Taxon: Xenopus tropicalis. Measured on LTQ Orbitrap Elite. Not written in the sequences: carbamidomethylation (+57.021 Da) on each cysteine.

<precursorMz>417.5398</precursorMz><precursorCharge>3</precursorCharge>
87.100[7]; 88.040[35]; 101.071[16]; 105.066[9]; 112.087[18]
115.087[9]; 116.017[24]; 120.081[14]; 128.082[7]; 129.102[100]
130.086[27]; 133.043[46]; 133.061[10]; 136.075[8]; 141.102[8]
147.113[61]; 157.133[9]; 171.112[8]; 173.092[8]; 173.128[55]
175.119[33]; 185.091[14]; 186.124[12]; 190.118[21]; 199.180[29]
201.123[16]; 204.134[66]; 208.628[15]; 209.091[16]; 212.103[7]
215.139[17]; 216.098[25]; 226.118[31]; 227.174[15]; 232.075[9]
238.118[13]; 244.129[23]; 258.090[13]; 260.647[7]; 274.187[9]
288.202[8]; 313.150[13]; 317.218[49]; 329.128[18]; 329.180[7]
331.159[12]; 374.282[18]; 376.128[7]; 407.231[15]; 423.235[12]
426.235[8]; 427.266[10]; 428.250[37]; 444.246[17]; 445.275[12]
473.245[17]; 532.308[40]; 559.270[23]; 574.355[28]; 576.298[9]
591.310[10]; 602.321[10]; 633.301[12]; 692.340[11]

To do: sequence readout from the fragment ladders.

The precursor ion at m/z 417.5398 carries charge 3+, so its neutral mass is 1249.598 Da.

For the y series, read from the C-terminus and start from water plus a proton (19.018):
y1 147.113: +128.095 = K
y2 204.134: +57.021 = G
y3 317.218: +113.084 = L/I
y4 445.275: +128.057 = Q
y5 532.308: +87.033 = S
y6 692.340: +160.032 = C(+57.02)
How far from the last y ion to MH+? 558.26 = an open gap

b fragments, read from the N-terminus, starting with one proton (1.007):
b2 244.129: +243.122 = possibly D + K, or R + S
b3 331.159: +87.030 = S
b4 444.246: +113.087 = L/I
b5 559.270: +115.024 = D

The steps fix [243.122]SLDCSQLGK, where a mass stands for residues that they leave open. I and L are not distinguished.

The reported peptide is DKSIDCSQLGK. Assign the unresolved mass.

DK accounts for the 243.122 gap (calc. 243.122).
Whole peptide: calculated 1249.597 Da, measured 1249.598.

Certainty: 99%
Annotation:
mz,ion
88.040,a1
101.071,Q immonium
129.102,y1-H2O
130.086,y1-NH3
133.043,C(cam) immonium
147.113,y1
186.124,y2-H2O
204.134,y2
226.118,b2-H2O
244.129,b2
313.150,b3-H2O
317.218,y3
329.180,internal-SQL
331.159,b3
376.128,internal-CSQ
426.235,b4-H2O
427.266,y4-H2O
428.250,y4-NH3
444.246,b4
445.275,y4
532.308,y5
559.270,b5
692.340,y6